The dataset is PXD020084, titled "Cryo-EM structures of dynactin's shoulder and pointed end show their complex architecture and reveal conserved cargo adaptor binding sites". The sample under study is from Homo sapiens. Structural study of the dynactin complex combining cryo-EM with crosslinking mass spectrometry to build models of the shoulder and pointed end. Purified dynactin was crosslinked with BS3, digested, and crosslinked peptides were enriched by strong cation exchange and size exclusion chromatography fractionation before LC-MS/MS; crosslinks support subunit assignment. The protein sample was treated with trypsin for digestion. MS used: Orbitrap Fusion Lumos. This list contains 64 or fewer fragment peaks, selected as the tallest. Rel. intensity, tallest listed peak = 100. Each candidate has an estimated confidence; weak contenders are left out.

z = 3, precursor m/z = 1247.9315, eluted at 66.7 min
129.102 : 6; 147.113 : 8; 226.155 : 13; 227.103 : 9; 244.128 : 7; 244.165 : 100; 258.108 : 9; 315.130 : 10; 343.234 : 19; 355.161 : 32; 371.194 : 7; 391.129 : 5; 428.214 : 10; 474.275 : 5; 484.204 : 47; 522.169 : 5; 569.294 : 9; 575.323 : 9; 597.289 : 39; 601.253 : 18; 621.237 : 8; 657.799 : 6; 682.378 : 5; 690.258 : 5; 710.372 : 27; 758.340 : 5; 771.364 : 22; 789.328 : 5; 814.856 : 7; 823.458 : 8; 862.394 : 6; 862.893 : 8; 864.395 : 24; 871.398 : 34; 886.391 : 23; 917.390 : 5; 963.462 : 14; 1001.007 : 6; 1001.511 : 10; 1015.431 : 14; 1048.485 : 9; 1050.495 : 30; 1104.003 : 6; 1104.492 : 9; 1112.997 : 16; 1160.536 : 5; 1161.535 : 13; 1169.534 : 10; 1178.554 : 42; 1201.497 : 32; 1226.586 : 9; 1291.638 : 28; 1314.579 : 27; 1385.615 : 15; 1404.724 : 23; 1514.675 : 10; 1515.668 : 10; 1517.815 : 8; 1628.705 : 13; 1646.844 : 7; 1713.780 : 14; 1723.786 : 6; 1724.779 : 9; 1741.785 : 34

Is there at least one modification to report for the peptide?
Yes. Reportable: carbamidomethylation on C27.

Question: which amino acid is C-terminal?
Lysine, i.e. K.

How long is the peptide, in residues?
33 residues.

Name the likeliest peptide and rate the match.
EERGEAVDEGEIAENLPEQEILIQSVC[Carbamidomethyl]ETMVPK
P(correct): 0.99

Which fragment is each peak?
{"y1": 147.113, "y2": 244.165, "y3": 343.234, "y4": 474.275, "y5": 575.323, "y7": 864.395, "y8": 963.462, "y9": 1050.495, "y10": 1178.554, "y11": 1291.638, "y12": 1404.724, "y13": 1517.815, "y14": 1646.844, "y17 2+": 1001.007, "b5": 601.253, "b7": 771.364, "b8": 886.391, "b9": 1015.431, "b11": 1201.497, "b12": 1314.579, "b12 2+": 657.799, "b13": 1385.615, "b15": 1628.705, "b15 2+": 814.856, "b16": 1741.785, "b16 2+": 871.398, "b20 2+": 1112.997, "b21 2+": 1169.534, "y1-H2O": 129.102, "y2-H2O": 226.155, "y10-H2O": 1160.536, "y10-NH3": 1161.535, "b16-H2O": 1723.786, "b16-H2O 2+": 862.394, "b20-NH3 2+": 1104.492, "int PE": 227.103, "int EQ": 258.108, "int AEN": 315.130, "int PEQ": 355.161, "int QEI": 371.194, "int C[Carbamidomethyl]ET": 391.129, "int IAEN": 428.214, "int PEQE": 484.204, "int C[Carbamidomethyl]ETM": 522.169, "int PEQEI": 597.289, "int PEQEIL": 710.372, "b16-H2O 2+ 13C": 862.893, "y17 2+ 13C": 1001.511, "b16-H2O 13C": 1724.779}

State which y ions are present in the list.
y1, y2, y3, y4, y5, y7, y8, y9, y10, y11, y12, y13, y14 and y17.

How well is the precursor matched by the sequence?
Theory gives m/z 1247.9326; the error is then -0.9 ppm.

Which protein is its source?
Cytoplasmic dynein 1 heavy chain 1 (DYNC1H1, Q14204), residues 2116 to 2148.